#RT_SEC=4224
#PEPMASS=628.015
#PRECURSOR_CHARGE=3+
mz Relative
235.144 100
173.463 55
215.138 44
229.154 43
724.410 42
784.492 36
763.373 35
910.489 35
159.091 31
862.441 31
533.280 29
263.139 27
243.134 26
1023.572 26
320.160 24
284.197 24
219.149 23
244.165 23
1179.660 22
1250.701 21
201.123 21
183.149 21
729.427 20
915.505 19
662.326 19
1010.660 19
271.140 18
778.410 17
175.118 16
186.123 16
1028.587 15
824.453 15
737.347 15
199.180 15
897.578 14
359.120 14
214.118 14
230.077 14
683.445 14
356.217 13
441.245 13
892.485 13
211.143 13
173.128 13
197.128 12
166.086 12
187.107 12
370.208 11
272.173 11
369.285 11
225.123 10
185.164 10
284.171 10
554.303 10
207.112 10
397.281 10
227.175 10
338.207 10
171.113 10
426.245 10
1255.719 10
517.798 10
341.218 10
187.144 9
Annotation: 284.171 [y2], 426.245 [y4], 554.303 [y5], 724.410 [y7], 910.489 [y8], 1023.572 [y9], 1179.660 [y11], 1250.701 [y12], 263.139 [b2], 320.160 [b3], 235.144 [a2], 271.140 [internal GVN], 341.218 [internal AGVL], 370.208 [internal GVNV], 159.091 [W immonium]
What it could be:
#1 VYGVNVAGVLWGIQAAHK	confident, 99%
Mods: none
Chemical formula: C88H136N24O22
Calculated monoisotopic mass: 1881.0261 Da
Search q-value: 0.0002
Order not fixed by the main ion series: V1-Y2, V4-V6, G8-V9, G12-I13, H17-K18

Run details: The peptides result from digestion with trypsin. These are HCD spectra acquired on Orbitrap Fusion.